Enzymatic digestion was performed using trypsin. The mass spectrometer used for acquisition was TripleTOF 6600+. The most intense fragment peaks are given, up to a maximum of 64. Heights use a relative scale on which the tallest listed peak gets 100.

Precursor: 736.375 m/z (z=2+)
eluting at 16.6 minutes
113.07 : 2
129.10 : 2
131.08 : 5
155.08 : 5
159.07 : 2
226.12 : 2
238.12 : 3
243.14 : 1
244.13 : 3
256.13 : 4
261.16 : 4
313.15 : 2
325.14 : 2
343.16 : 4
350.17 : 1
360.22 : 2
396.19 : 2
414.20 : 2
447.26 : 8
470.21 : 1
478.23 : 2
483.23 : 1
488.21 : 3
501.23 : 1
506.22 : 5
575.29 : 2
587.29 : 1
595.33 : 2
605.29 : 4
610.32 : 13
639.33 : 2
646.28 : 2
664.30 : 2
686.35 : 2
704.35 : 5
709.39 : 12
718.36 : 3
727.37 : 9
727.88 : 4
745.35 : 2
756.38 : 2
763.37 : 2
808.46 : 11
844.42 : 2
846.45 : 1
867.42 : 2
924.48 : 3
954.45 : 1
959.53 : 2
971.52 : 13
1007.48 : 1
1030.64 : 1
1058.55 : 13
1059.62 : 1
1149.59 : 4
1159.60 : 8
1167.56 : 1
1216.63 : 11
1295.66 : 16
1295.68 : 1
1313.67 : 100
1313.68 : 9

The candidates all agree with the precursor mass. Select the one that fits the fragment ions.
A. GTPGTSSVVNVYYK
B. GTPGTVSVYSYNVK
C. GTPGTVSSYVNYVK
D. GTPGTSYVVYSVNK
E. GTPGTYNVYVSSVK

Answer: D

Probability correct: 99%
Annotation:
129.10,y1-H2O
131.08,a2
155.08,internal PG
238.12,b3-H2O
244.13,y2-NH3
256.13,b3
261.16,y2
313.15,b4
360.22,y3
396.19,b5-H2O
414.20,b5
447.26,y4
483.23,b6-H2O
501.23,b6
506.22,internal PGTSY
605.29,internal PGTSYV
610.32,y5
646.28,b7-H2O
664.30,b7
709.39,y6
727.37,precursor-H2O^2
745.35,b8-H2O
763.37,b8
808.46,y7
844.42,b9-H2O
971.52,y8
1007.48,b10-H2O
1058.55,y9
1159.60,y10
1216.63,y11
1295.66,y12-H2O
1313.67,y12